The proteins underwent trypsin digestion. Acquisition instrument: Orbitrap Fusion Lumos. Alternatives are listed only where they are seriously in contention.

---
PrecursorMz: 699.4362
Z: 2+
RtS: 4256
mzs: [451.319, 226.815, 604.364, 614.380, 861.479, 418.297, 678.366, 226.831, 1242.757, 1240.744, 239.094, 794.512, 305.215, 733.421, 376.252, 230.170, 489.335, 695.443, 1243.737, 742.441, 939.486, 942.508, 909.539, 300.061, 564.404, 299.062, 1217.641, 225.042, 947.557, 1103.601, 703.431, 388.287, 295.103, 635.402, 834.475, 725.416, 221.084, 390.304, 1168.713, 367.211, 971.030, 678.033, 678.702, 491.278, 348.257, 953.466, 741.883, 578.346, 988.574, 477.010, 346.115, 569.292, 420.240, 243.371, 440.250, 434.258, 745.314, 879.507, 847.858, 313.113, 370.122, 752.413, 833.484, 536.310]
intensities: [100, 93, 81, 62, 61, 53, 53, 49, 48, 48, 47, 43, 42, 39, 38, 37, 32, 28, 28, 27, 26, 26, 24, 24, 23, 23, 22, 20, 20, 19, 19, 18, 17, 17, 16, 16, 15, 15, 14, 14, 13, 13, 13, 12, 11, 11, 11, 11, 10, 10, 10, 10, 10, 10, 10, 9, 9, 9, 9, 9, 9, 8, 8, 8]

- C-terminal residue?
  Lysine, K.

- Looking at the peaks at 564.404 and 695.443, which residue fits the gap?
  The gap is 131.039, which matches methionine (M), residue mass 131.040.

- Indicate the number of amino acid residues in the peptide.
  7 residues.

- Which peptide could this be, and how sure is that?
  {"(tmtpro)-ALN(deam)VMLK(tmtpro)": 0.99}

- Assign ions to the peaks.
  305.215 cleaved tag, 348.257 a1, 376.252 b1, 451.319 y1, 489.335 b2, 564.404 y2, 604.364 b3, 695.443 y3, 703.431 b4, 794.512 y4, 834.475 b5, 909.539 y5, 947.557 b6